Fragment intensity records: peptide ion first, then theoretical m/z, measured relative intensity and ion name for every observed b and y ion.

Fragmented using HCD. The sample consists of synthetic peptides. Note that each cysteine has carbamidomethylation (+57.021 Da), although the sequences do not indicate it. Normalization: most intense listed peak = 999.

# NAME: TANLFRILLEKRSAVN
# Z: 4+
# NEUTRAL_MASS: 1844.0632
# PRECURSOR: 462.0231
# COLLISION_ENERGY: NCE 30
mz  Int.  annotation
133.061  833  y_1
173.092  460  b_2
337.701  122  y_6^2+
482.624  131  y_12^3+
515.306  106  y_9^2+
520.319  112  y_13^3+
546.299  121  y_5
558.333  999  y_14^3+
582.012  783  y_15^3+
674.394  128  y_6
723.433  362  y_12^2+
771.959  248  b_13^2+
779.975  169  y_13^2+
803.437  106  y_7
807.478  169  b_14^2+
916.521  121  y_8
$$$$

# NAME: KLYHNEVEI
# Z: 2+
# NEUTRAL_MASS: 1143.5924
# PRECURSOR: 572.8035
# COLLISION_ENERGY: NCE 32
mz  Int.  annotation
132.102  387  y_1
328.679  182  b_5^2+
370.682  140  y_6^2+
393.201  999  b_6^2+
442.735  343  b_7^2+
507.256  265  b_8^2+
542.309  209  b_4
785.394  418  b_6
884.462  440  b_7
1013.505  347  b_8
$$$$

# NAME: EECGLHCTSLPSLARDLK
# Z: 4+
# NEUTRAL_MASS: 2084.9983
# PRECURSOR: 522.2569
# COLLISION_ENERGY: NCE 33
mz  Int.  annotation
147.113  400  y_1
259.092  46  b_2
260.197  901  y_2
300.515  97  y_8^3+
301.685  21  y_5^2+
401.743  43  y_7^2+
450.269  999  y_8^2+
499.933  177  y_13^3+
506.811  72  y_9^2+
531.325  40  y_4
550.327  36  y_10^2+
556.635  219  y_15^3+
600.851  58  y_11^2+
602.362  247  y_5
609.978  96  y_16^3+
680.866  196  y_12^2+
715.446  215  y_6
749.396  117  y_13^2+
802.478  437  y_7
834.448  28  y_15^2+
899.531  710  y_8
1099.647  23  y_10
$$$$

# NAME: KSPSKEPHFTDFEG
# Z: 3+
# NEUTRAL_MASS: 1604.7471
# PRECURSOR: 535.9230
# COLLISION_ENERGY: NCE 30
mz  Int.  annotation
205.082  54  y_2
216.134  150  b_2
313.187  30  b_3
329.182  16  b_6^2+
352.150  11  y_3
400.219  18  b_4
446.238  35  b_8^2+
519.772  74  b_9^2+
528.314  20  b_5
570.296  51  b_10^2+
627.809  999  b_11^2+
657.357  48  b_6
695.817  19  y_12^2+
701.344  814  b_12^2+
765.865  138  b_13^2+
852.352  12  y_7
891.468  19  b_8
$$$$

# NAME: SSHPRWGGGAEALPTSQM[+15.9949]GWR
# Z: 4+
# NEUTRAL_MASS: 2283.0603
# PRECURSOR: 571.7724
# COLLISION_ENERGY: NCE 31
mz  Int.  annotation
175.071  12  b_2
175.119  76  y_1
205.095  9  b_4^2+
283.146  10  b_5^2+
312.130  124  b_3
361.198  14  y_2
390.677  26  y_6^2+
418.220  97  y_3
461.718  31  b_9^2+
489.727  363  y_8^2+
497.236  110  b_10^2+
502.248  24  b_15^3+
531.259  17  b_16^3+
546.269  14  y_9^2+
561.757  632  b_11^2+
565.255  130  y_4
597.276  999  b_12^2+
641.964  13  b_19^3+
653.818  210  b_13^2+
693.314  78  y_5
752.868  46  b_15^2+
780.346  137  y_6
808.385  19  b_7
865.406  24  b_8
881.393  91  y_7
962.442  25  b_19^2+
978.446  161  y_8
993.465  18  b_10
1122.508  22  b_11
1193.545  81  b_12
$$$$

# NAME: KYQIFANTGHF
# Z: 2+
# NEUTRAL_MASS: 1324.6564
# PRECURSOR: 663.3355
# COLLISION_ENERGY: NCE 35
mz  Int.  annotation
166.086  53  y_1
288.132  10  y_5^2+
292.166  271  b_2
303.145  999  y_2
360.167  386  y_3
376.211  16  b_6^2+
397.185  14  y_7^2+
420.224  281  b_3
461.214  283  y_4
483.756  16  b_8^2+
533.308  133  b_4
575.257  245  y_5
580.796  70  b_10^2+
646.294  367  y_6
680.377  51  b_5
751.414  52  b_6
793.363  414  y_7
865.457  25  b_7
906.447  206  y_8
966.504  17  b_8
1023.526  101  b_9
1034.505  95  y_9
$$$$

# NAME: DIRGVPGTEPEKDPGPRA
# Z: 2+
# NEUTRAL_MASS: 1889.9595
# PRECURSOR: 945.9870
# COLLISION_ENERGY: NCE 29
mz  Int.  annotation
385.219  11  b_3
497.283  999  y_5
541.309  9  b_5
612.310  9  y_6
675.836  7  y_13^2+
740.405  12  y_7
796.431  6  b_8
888.474  129  y_17^2+
901.463  12  b_17^2+
925.474  34  b_9
966.500  19  y_9
1151.569  10  b_11
1279.664  41  b_12
1350.665  14  y_13
1394.691  241  b_13
$$$$

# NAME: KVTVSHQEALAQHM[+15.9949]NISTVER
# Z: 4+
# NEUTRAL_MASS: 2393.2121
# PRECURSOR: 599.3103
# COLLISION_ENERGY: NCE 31
mz  Int.  annotation
175.119  320  y_1
228.171  107  b_2
304.162  34  y_2
326.692  112  b_6^2+
329.218  18  b_3
390.722  136  b_7^2+
403.230  72  y_3
428.287  28  b_4
455.243  129  b_8^2+
477.256  86  b_13^3+
483.240  35  y_8^2+
490.762  213  b_9^2+
504.278  149  y_4
515.319  32  b_5
526.268  75  b_14^3+
547.304  123  b_10^2+
551.769  285  y_9^2+
564.283  66  b_15^3+
582.822  111  b_11^2+
591.310  999  y_5
627.307  110  y_16^3+
646.852  70  b_12^2+
651.317  182  y_11^2+
652.378  135  b_6
656.318  122  y_17^3+
689.341  47  y_18^3+
704.394  204  y_6
707.859  100  y_12^2+
715.381  63  b_13^2+
723.024  190  y_19^3+
743.378  130  y_13^2+
756.046  108  y_20^3+
807.899  100  y_14^2+
818.437  541  y_7
871.928  55  y_15^2+
902.462  185  b_16^2+
940.458  31  y_16^2+
965.472  191  y_8
980.516  39  b_9
983.974  62  y_17^2+
1102.531  71  y_9
$$$$

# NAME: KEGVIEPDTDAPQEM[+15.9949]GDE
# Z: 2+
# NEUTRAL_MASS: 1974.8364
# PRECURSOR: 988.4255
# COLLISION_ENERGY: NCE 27
mz  Int.  annotation
148.060  28  y_1
258.145  52  b_2
263.087  29  y_2
315.166  14  b_3
414.235  132  b_4
467.144  248  y_4
527.319  348  b_5
596.187  140  y_5
656.361  973  b_6
690.836  21  b_13^2+
724.245  30  y_6
753.414  28  b_7
755.357  125  b_14^2+
821.298  999  y_7
828.875  90  b_15^2+
857.385  20  b_16^2+
868.441  107  b_8
892.335  180  y_8
914.899  53  b_17^2+
969.489  58  b_9
1007.362  23  y_9
1084.516  223  b_10
1108.410  34  y_10
1155.553  843  b_11
1223.437  13  y_11
1252.606  35  b_12
1320.490  401  y_12
1380.664  162  b_13
1449.532  47  y_13
1509.707  134  b_14
1562.616  17  y_14
1656.742  10  b_15
$$$$